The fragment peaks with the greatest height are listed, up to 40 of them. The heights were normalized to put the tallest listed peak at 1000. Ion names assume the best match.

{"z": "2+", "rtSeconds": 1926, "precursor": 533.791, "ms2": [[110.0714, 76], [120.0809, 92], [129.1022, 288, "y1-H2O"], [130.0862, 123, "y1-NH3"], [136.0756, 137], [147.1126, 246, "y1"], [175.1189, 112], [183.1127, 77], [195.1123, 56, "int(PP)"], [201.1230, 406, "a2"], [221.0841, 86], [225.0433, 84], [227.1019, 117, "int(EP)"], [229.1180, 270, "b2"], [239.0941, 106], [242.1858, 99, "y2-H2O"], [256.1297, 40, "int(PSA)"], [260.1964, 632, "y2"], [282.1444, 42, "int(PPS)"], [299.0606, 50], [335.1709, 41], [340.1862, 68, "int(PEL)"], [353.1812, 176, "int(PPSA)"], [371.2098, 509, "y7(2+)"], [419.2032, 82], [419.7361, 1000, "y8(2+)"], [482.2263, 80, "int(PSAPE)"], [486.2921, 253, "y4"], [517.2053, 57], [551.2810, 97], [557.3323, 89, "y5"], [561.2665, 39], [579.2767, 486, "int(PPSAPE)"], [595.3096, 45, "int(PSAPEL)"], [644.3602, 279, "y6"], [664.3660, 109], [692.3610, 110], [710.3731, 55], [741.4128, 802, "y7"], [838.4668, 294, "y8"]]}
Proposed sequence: VEPPSAPELK (99%)
Formula: C48H79N11O16
Explained intensity: 82%
Backbone bonds with an ion: 7 of 9
Protein: Thioredoxin domain-containing protein 5 (TXNDC5, Q8NBS9)
Protein positions: 179-188
Order not shown by the fragments: V1-E2, P7-E8

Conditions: Origin (species): Homo sapiens. The method of fragmentation was HCD.